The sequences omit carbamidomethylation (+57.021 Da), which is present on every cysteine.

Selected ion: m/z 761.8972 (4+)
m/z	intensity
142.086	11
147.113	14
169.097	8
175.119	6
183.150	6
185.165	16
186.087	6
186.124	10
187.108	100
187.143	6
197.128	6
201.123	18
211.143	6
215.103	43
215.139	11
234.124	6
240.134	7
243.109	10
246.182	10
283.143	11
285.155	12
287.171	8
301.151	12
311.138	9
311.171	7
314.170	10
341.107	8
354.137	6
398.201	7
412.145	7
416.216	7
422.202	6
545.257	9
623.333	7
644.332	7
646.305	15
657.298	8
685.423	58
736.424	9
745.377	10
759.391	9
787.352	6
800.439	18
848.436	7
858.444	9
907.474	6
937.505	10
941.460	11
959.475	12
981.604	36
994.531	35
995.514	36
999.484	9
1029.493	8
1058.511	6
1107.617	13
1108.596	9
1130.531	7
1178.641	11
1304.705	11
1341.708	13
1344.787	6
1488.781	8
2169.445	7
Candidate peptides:
* DVVTGKEETLEANGLFYAIGHDPATGLVK, probability 99%
Modifications: none
Theoretical neutral mass: 3043.5502 Da
Share of listed intensity explained: 59%
Cleavages seen: 14 of 28
Measured neutral mass: 3043.560 Da
Order taken from the database: D1-V2, T4-G5, K6-T9, L10-L15, P23-L27
Marked peaks:
142.086	11	unassigned
147.113	14	y1
169.097	8	int. PA
175.119	6	unassigned
183.150	6	unassigned
185.165	16	unassigned
186.087	6	int. AN
186.124	10	int. GK
187.108	100	a2
187.143	6	int. TL-CO
197.128	6	int. TL-H2O
201.123	18	int. VT
211.143	6	unassigned
215.103	43	b2
215.139	11	int. TL
234.124	6	unassigned
240.134	7	unassigned
243.109	10	int. ANG
246.182	10	y2
283.143	11	int. FY-CO
285.155	12	int. NGL
287.171	8	int. TGK
301.151	12	unassigned
311.138	9	int. FY
311.171	7	unassigned
314.170	10	b3
341.107	8	unassigned
354.137	6	unassigned
398.201	7	unassigned
412.145	7	unassigned
416.216	7	unassigned
422.202	6	unassigned
545.257	9	unassigned
623.333	7	unassigned
644.332	7	unassigned
646.305	15	unassigned
657.298	8	unassigned
685.423	58	y7
736.424	9	unassigned
745.377	10	unassigned
759.391	9	unassigned
787.352	6	unassigned
800.439	18	y8
848.436	7	unassigned
858.444	9	y24+++
907.474	6	unassigned
937.505	10	y9
941.460	11	b9-H2O
959.475	12	b9
981.604	36	unassigned
994.531	35	y10
995.514	36	unassigned
999.484	9	unassigned
1029.493	8	unassigned
1058.511	6	unassigned
1107.617	13	y11
1108.596	9	unassigned
1130.531	7	unassigned
1178.641	11	y12
1304.705	11	unassigned
1341.708	13	y13
1344.787	6	unassigned
1488.781	8	y14
2169.445	7	unassigned

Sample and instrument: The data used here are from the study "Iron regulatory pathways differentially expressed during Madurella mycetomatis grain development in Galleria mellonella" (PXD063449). The analysed material came from Madurella mycetomatis. Sample details: strain: MM55; material: mycelia; treatment: iron limitation; time: 7 days; medium: iron-deplete yeast nitrogen base with glucose and glutamine, pH 6.5; extract: SDS lysate, FASP tryptic digest. Protease: trypsin. The mass spectrometer used was Q Exactive, with HCD as the fragmentation method.